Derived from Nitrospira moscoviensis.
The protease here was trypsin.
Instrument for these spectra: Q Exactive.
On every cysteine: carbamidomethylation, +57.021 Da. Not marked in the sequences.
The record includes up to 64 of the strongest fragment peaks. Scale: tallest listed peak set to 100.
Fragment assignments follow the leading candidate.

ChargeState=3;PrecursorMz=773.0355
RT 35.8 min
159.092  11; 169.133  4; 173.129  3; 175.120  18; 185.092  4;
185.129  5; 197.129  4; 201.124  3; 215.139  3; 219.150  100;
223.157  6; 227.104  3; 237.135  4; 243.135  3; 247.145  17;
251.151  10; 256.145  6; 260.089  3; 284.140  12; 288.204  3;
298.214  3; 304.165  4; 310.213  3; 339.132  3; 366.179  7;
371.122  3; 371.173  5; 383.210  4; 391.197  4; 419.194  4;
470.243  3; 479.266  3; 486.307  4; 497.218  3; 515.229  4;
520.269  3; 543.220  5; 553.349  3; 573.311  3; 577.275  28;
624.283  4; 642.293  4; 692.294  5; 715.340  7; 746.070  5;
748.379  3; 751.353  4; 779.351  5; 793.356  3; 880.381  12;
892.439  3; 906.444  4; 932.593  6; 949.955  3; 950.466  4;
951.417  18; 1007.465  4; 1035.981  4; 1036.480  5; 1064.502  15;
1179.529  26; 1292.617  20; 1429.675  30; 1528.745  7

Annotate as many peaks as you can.
175.120 → y1
391.197 → y3
577.275 → y4
692.294 → y5
793.356 → y6
880.381 → y7
951.417 → y8
1064.502 → y9
1179.529 → y10
1292.617 → y11
1429.675 → y12
715.340 → y12++
1528.745 → y13
906.444 → y15++
949.955 → y16++
1035.981 → y18++
247.145 → b2
304.165 → b3
419.194 → b4
1007.465 → b18++
219.150 → a2
185.092 → internal SP
185.129 → internal IA
223.157 → internal HL-CO
237.135 → internal VH
251.151 → internal HL
256.145 → internal PW-CO
260.089 → internal GDS
284.140 → internal PW
366.179 → internal HLD
371.173 → internal SPW
383.210 → internal PWV
470.243 → internal SPWV
479.266 → internal HLDI
520.269 → internal PWVH
748.379 → internal PWVHLD
159.092 → W immonium
1036.480 → y18++ isotope

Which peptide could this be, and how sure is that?
  FVGDSPWVHLDIASTDWSER (0.99)

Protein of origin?
Probable cytosol aminopeptidase (pepA, A0A0K2G6Y2), residues 457 to 476.

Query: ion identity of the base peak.
The peak at m/z 219.150 belongs to a2, i.e. the first 2 residues (FV), charge 1+, minus CO.

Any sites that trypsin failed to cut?
No.

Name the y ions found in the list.
y1, y3, y4, y5, y6, y7, y8, y9, y10, y11, y12, y13, y15, y16 and y18.